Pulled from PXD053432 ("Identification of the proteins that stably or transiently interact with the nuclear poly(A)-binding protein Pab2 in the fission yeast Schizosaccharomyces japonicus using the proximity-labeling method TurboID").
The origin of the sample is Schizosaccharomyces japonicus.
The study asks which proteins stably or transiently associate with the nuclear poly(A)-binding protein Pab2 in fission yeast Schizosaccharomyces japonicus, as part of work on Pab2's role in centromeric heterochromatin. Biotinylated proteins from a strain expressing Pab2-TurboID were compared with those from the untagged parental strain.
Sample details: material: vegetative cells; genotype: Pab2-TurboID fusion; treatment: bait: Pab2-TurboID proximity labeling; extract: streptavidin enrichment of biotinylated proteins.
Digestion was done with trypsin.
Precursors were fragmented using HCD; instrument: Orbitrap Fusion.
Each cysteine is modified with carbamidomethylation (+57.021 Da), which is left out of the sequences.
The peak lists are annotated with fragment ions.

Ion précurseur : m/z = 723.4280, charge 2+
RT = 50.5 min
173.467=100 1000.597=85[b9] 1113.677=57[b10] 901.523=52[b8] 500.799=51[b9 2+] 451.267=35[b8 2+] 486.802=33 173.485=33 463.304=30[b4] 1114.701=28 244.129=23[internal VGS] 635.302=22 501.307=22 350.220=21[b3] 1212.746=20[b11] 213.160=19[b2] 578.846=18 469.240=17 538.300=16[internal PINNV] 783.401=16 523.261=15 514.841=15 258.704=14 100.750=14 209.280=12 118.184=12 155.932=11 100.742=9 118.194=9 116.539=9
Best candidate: LVHIPINNVLVGSA (confident, 99%)
Elemental formula: C66H112N18O18; Calculated monoisotopic mass: 1444.8402 Da; Precursor mass error: +0.9 ppm; Backbone bonds with an ion: 7 of 13; Source protein: Translocon gamma subunit Sss1 (sss1, B6JX32); Position in protein: 58-71; Species: Schizosaccharomyces japonicus; Measured neutral mass: 1444.841 Da; Residues whose order the peaks leave open: L1-V2, P5-N8, G12-A14